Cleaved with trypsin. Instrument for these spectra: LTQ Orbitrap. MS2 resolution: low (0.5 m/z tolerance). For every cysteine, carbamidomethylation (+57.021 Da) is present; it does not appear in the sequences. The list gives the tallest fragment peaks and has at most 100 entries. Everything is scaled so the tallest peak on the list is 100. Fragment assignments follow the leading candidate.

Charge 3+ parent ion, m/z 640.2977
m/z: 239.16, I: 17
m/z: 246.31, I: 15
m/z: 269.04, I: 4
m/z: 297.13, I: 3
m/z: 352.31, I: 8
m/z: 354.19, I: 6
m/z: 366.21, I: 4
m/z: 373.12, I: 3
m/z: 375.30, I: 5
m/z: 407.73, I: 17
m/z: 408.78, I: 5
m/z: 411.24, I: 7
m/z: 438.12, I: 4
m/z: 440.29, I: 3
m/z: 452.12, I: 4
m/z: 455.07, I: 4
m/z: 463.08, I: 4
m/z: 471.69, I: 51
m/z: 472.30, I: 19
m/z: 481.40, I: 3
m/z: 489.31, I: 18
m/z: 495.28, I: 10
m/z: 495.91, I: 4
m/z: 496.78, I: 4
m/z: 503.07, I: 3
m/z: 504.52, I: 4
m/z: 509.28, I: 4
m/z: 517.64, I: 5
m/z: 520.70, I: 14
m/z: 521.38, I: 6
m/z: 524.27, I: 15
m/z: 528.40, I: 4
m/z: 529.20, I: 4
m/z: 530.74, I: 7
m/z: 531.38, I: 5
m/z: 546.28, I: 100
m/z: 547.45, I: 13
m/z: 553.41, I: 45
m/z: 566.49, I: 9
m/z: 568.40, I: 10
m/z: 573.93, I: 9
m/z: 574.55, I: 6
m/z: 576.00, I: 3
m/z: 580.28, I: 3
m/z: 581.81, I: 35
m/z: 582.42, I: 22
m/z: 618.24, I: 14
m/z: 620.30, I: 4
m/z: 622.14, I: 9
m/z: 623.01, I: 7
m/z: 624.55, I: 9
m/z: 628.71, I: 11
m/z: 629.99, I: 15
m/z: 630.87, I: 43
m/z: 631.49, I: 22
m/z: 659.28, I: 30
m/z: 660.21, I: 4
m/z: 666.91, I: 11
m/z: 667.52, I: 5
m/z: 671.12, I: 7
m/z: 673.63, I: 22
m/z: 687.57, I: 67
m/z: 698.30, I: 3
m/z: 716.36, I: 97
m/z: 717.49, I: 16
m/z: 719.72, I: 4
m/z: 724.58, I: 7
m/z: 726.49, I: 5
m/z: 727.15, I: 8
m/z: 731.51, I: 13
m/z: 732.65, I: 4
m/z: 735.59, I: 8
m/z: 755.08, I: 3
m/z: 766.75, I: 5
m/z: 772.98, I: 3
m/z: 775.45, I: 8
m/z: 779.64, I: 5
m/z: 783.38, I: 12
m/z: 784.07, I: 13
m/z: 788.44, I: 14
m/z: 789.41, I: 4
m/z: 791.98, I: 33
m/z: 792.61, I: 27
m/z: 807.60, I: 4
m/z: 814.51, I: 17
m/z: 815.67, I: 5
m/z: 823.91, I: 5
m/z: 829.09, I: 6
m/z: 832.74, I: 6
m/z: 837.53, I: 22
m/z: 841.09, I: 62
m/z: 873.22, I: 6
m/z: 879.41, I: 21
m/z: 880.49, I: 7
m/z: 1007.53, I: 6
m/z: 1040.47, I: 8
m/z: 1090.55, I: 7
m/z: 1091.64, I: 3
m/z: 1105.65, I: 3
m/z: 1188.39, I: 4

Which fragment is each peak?
246.31 y2 +AR | 375.30 y3 +E | 489.31 y4 +N | 546.28 y5 +G | 659.28 y6 +I | 716.36 y7 +G | 879.41 y8 +Y | 440.29 y8^2 | 1007.53 y9 +Q | 841.09 y14^2 | 239.16 b2 +TH | 352.31 b3 +I | 481.40 b4 +E | 618.24 b5 +H | 731.51 b6 +I | 1040.47 b8 +T(ph)Q | 520.70 b8^2 | 630.87 b10^2 +YG | 687.57 b11^2 +I | 772.98 b13^2 +GN | 837.53 b14^2 +E | 529.20 y5-17 | 495.28 y9-18^2 | 1090.55 y10-98 | 735.59 y13-98^2 | 791.98 y14-98^2 | 814.51 b7-98 | 407.73 b7-98^2 | 471.69 b8-98^2 | 1105.65 b9-98 | 553.41 b9-98^2 | 581.81 b10-98^2 | 666.91 b12-98^2 | 788.44 b14-98^2 | 823.91 b15-98^2 | 547.45 y5 13C | 660.21 y6 13C | 717.49 y7 13C | 732.65 b6 13C | 815.67 b7-98 13C | 880.49 y8 13C | 1091.64 y10-98 13C

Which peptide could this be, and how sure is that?
THIEHIT(ph)QYGIGNEAR (99%)

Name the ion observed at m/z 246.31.
The signal at m/z 246.31 corresponds to y2, namely the last 2 residues (AR), charge 1+.